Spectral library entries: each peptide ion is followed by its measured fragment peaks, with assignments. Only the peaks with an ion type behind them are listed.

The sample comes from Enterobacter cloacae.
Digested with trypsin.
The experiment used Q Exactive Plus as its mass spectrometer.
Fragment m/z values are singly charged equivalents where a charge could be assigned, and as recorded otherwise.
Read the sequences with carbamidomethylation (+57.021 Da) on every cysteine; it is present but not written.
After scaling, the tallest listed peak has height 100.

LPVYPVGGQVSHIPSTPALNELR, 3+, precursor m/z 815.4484
169.134;5.0% [PV-CO internal],
175.119;3.0% [y(1)],
183.150;4.1% [a(2)],
197.129;7.7% [PV internal],
211.144;8.7% [b(2)],
310.213;8.1% [b(3)],
360.193;9.2% [PVY internal],
445.282;6.6% [a(4)],
473.277;6.8% [b(4)],
538.299;2.1% [PVGGQV internal],
812.468;9.3% [y(7)],
913.505;2.2% [y(8)],
1000.547;2.8% [y(9)],
1079.589;5.1% [b(11)-H2O],
1097.597;100.0% [b(11)],
1206.665;5.9% [a(12)],
1210.685;6.2% [y(11)],
1216.651;7.2% [b(12)-H2O],
1234.660;16.5% [b(12)],
1347.747;7.0% [b(13)],
1434.773;2.3% [y(13)],
1875.006;2.2% [y(18)],
1955.046;2.6% [y(19)-NH3],
1972.060;44.5% [y(19)],
2135.127;15.5% [y(20)],
2234.192;4.8% [y(21)]
Probability correct: 0.99

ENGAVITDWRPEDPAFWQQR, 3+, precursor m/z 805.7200
175.120;4.9% [y(1)],
226.083;9.8% [b(2)-H2O],
283.104;16.3% [b(3)-H2O],
301.115;6.0% [b(3)],
354.142;18.6% [b(4)-H2O],
372.152;4.6% [b(4)],
453.210;6.1% [b(5)-H2O],
454.198;4.9% [b(5)-NH3],
865.906;4.8% [y(13)^2],
866.410;8.1% [y(13)^2 13C],
932.476;70.8% [y(7)],
1047.503;4.3% [y(8)],
1273.595;9.9% [y(10)],
1429.699;5.7% [y(11)],
1615.781;100.0% [y(12)],
1831.856;60.5% [y(14)],
1944.941;98.7% [y(15)],
2044.009;51.1% [y(16)],
2115.050;8.3% [y(17)],
2172.065;27.2% [y(18)]
Probability correct: 0.99

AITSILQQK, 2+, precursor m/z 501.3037
74.061;7.0% [T immonium],
84.045;5.8% [Q-NH3 immonium],
84.081;10.6% [K-NH3 immonium],
86.097;80.2% [L/I immonium],
101.072;5.0% [Q immonium],
129.103;17.1% [y(1)-H2O],
147.113;7.1% [y(1)],
157.134;100.0% [a(2)],
161.092;4.8% [TS-CO internal],
185.129;34.8% [b(2)],
189.087;6.7% [TS internal],
242.150;5.3% [LQ internal],
257.162;4.7% [y(2)-H2O],
258.145;8.1% [y(2)-NH3],
275.171;9.2% [y(2)],
284.160;8.4% [ITS-H2O internal],
286.177;4.7% [b(3)],
302.172;9.0% [ITS internal],
355.199;6.4% [b(4)-H2O],
385.219;8.0% [y(3)-H2O],
386.203;10.5% [y(3)-NH3],
403.231;7.9% [y(3)],
516.315;27.8% [y(4)],
629.400;15.7% [y(5)],
716.432;21.5% [y(6)],
817.478;66.8% [y(7)]
Probability correct: 0.99

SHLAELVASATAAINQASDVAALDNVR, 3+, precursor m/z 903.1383
225.099;12.9% [b(2)],
243.110;9.9% [NQ internal],
338.184;12.4% [b(3)],
388.232;23.1% [y(3)],
481.258;9.7% [b(10)-H2O^2],
503.260;29.9% [y(4)],
538.259;10.7% [b(5)],
616.344;27.6% [y(5)],
651.348;30.0% [b(6)],
687.382;43.9% [y(6)],
750.419;40.6% [b(7)],
758.419;73.1% [y(7)],
821.455;38.7% [b(8)],
857.488;32.7% [y(8)],
890.477;20.7% [b(9)-H2O],
908.488;16.0% [b(9)],
961.514;22.7% [b(10)-H2O],
979.528;12.8% [b(10)],
1059.548;100.0% [y(10)],
1062.563;36.4% [b(11)-H2O],
1080.573;21.9% [b(11)],
1130.585;58.7% [y(11)],
1133.600;68.1% [b(12)-H2O],
1151.610;14.3% [b(12)],
1222.647;60.0% [b(13)],
1241.624;10.7% [y(12)-NH3],
1258.644;20.5% [y(12)],
1335.733;14.0% [b(14)],
1355.664;13.1% [y(13)-NH3],
1372.688;60.0% [y(13)],
1485.770;15.6% [y(14)]
Probability correct: 0.99

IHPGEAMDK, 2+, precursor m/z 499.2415
70.066;5.6% [P immonium],
84.082;7.2% [K-NH3 immonium],
86.097;10.5% [L/I immonium],
110.072;24.7% [H immonium],
129.103;8.0% [y(1)-H2O],
147.113;6.8% [y(1)],
223.156;19.6% [a(2)],
251.152;66.6% [b(2)],
284.125;6.2% [PGE internal],
355.162;9.5% [PGEA internal],
393.179;4.0% [y(3)],
464.219;6.6% [y(4)],
486.204;5.9% [PGEAM internal],
601.230;15.7% [PGEAMD internal],
650.282;5.1% [y(6)],
729.321;4.3% [y(7)-H2O],
747.336;100.0% [y(7)],
866.390;5.1% [y(8)-H2O],
884.396;10.4% [y(8)]
Probability correct: 0.99

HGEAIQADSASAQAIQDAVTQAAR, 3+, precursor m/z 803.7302
175.120;13.0% [y(1)],
200.104;11.8% [QA internal],
244.094;6.1% [QD internal],
246.157;8.9% [y(2)],
287.135;6.4% [SAQ internal],
317.194;11.0% [y(3)],
445.256;9.2% [y(4)],
508.253;21.6% [b(5)],
534.241;6.9% [b(11)^2],
546.302;38.7% [y(5)],
636.311;24.5% [b(6)],
645.371;21.8% [y(6)],
707.346;18.8% [b(7)],
716.408;36.9% [y(7)],
822.377;29.1% [b(8)],
831.434;67.2% [y(8)],
891.401;18.5% [b(9)-H2O],
909.407;24.3% [b(9)],
941.482;15.6% [y(9)-H2O],
942.464;17.5% [y(9)-NH3],
959.492;100.0% [y(9)],
962.433;36.5% [b(10)-H2O],
980.446;27.5% [b(10)],
1049.464;45.8% [b(11)-H2O],
1072.579;51.4% [y(10)],
1120.506;38.9% [b(12)-H2O],
1138.514;18.9% [b(12)],
1143.615;36.0% [y(11)],
1266.571;30.4% [b(13)],
1271.677;16.5% [y(12)],
1319.608;6.8% [b(14)-H2O],
1337.613;89.8% [b(14)],
1450.697;10.8% [b(15)]
Probability correct: 0.99